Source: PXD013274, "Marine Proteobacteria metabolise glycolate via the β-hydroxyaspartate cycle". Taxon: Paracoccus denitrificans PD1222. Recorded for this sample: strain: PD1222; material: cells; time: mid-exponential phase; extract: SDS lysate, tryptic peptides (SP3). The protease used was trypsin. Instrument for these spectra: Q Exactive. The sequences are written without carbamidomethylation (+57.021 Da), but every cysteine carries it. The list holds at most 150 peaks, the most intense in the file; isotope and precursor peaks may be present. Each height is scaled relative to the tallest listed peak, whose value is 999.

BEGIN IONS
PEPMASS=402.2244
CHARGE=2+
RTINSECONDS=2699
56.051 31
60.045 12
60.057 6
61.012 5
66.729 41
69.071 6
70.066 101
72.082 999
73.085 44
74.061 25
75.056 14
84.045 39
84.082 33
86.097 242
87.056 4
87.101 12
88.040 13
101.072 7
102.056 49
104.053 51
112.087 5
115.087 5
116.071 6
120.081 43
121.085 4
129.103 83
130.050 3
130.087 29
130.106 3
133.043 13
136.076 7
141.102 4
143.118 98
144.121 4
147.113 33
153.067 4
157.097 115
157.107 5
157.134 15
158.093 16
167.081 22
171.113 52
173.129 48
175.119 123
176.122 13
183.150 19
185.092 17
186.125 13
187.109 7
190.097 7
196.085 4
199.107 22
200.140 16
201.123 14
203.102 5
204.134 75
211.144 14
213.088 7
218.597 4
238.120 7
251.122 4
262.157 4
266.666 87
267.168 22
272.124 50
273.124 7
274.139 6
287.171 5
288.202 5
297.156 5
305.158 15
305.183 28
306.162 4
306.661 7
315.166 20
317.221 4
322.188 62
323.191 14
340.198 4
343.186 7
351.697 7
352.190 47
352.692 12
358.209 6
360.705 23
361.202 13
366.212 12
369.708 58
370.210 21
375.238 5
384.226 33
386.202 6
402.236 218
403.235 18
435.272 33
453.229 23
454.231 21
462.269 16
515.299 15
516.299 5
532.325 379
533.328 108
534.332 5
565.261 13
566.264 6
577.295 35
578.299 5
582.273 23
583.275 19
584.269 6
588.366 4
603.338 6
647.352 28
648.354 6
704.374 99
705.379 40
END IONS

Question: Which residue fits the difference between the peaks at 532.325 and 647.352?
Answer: The residue matching the gap of 115.027 is aspartate (D), residue mass 115.027.

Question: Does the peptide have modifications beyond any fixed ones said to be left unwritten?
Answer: No, none.

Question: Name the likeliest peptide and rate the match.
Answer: VGDPLFR [secure, 99%]

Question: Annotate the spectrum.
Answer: y1 = 175.119 | y2 = 322.188 | y3 = 435.272 | y4 = 532.325 | y4^2 = 266.666 | y5 = 647.352 | y6 = 704.374 | b2 = 157.097 | b3 = 272.124 | y1-H2O = 157.107 | y1-NH3 = 158.093 | y2-NH3 = 305.158 | y4-NH3 = 515.299 | a2 = 129.103 | internal PL-CO = 183.150 | internal DP-CO = 185.092 | internal PL = 211.144 | internal DP = 213.088 | imm P = 70.066 | imm V = 72.082 | imm L/I = 86.097 | imm D = 88.040 | imm R-NH3 = 112.087 | imm F = 120.081 | imm V M+1 = 73.085 | imm L/I M+1 = 87.101 | imm F M+1 = 121.085 | a2 M+1 = 130.106 | y1 M+1 = 176.122 | y4^2 M+1 = 267.168 | y2-NH3 M+1 = 306.162 | y2 M+1 = 323.191 | y4-NH3 M+1 = 516.299 | y4 M+1 = 533.328 | y4 M+2 = 534.332 | y5 M+1 = 648.354 | y6 M+1 = 705.379